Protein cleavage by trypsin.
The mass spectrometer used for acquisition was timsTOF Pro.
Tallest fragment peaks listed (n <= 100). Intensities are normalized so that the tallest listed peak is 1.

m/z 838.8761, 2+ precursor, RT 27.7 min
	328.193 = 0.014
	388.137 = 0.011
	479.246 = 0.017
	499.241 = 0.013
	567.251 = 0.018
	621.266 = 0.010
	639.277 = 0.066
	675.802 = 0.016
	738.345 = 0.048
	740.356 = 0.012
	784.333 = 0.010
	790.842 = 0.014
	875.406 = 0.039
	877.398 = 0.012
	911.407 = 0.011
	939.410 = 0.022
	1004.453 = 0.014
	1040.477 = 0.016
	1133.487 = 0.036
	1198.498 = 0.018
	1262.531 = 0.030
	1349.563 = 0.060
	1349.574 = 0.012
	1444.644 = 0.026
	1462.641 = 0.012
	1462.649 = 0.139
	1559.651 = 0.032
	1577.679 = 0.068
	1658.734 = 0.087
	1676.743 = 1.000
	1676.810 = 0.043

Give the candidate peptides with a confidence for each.
VDLSEEEHVC[Carbamidomethyl]SSASK, fairly high

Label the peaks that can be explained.
precursor (1676.743), y13 (1462.649), y14 (1577.679), y6 (639.277), y12 (1349.563), y7 (738.345), y8 (875.406), y10 (1133.487), y14-H2O (1559.651), y11 (1262.531), y13-H2O (1444.644), b8 (939.410), y10^2 (567.251), b10 (1198.498), y5 (479.246), y9 (1004.453), a8 (911.407), internal EEE (388.137), y6-H2O (621.266), b7-H2O (784.333)

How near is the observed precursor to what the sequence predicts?
The deviation from the calculated m/z of 838.8752 is +1.0 ppm.

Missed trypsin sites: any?
None were missed.

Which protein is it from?
Complement C3-like (LOC116064053, A0A8D0AA77, Sander lucioperca), residues 854 to 868; number of other genes with the same peptide: 5.